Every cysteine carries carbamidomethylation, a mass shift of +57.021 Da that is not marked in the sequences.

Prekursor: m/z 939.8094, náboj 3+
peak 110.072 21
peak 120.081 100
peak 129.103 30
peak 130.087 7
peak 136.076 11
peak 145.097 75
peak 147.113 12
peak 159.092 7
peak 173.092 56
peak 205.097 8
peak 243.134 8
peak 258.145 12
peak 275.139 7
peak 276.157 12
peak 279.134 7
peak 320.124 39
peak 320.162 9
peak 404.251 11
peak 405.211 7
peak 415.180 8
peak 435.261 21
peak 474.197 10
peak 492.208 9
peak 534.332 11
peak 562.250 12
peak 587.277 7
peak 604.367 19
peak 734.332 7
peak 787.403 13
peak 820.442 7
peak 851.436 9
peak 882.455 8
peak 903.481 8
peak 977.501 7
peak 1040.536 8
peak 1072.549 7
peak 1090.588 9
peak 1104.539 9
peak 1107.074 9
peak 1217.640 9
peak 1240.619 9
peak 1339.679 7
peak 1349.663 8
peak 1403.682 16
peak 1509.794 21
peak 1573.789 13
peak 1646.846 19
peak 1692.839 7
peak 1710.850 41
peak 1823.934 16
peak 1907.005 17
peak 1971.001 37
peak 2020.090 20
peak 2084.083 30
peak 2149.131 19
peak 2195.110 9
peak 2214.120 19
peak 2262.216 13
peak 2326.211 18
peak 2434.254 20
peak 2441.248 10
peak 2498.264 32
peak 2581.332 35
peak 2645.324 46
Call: TAFGDLEIFLHGLGLEHM[Oxidation]TDSLKEK
Estimated probability: 0.95
Competing matches: none
Error: +0.3 ppm
Source protein: Ankyrin repeat, SAM and basic leucine zipper domain-containing protein 1 (Asz1, Q8VD46)
Organism: Mus musculus
Measured neutral mass: 2816.406 Da
Specificity: one end was not made by the enzyme
Residues the ladder does not order: T1-A2, G12-L13, G14-E16, H17-M18, T19-D20, S21-L22
Interpreted peaks: y1 at 147.113, y2 at 276.157, y3 at 404.251, y5 at 604.367, y7 at 820.442, y9 at 1104.539, y12 at 1403.682, y14 at 1573.789, y14^2 at 787.403, y15 at 1710.850, y16 at 1823.934, y17 at 1971.001, y18 at 2084.083, y19^2 at 1107.074, y20 at 2326.211, y21 at 2441.248, y22 at 2498.264, y23 at 2645.324, b2 at 173.092, b3 at 320.162, b5 at 492.208, b7 at 734.332, y1-H2O at 129.103, y1-NH3 at 130.087, y2-H2O at 258.145, y8-CH4SO at 903.481, y9-CH4SO at 1040.536, y12-CH4SO at 1339.679, y14-CH4SO at 1509.794, y15-CH4SO at 1646.846, y15-H2O at 1692.839, y17-CH4SO at 1907.005, y17-NH3^2 at 977.501, y18-CH4SO at 2020.090, y19-CH4SO at 2149.131, y19-H2O at 2195.110, y20-CH4SO at 2262.216, y22-CH4SO at 2434.254, y22-H2O^2 at 1240.619, y23-CH4SO at 2581.332, b5-H2O at 474.197, b6-H2O at 587.277, a2 at 145.097, int. FG at 205.097, int. LE at 243.134, int. FGD at 320.124, int. GDLE at 415.180, imm. H at 110.072, imm. F at 120.081

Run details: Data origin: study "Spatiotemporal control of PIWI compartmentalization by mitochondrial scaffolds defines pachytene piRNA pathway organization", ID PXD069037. organism=Mus musculus. Testis lysates immunoprecipitated with anti-ASZ1 or rabbit IgG on Protein A agarose; SDS elution, SP3 trypsin digestion; C18 PepMap 35-min gradient; Q Exactive HF-X, top-10 HCD DDA. Conditions of this sample: material: testis; genotype: wild type; time: adult; extract: immunoprecipitate. The digesting enzyme was trypsin. Note that fragments of known charge are reported as if singly charged.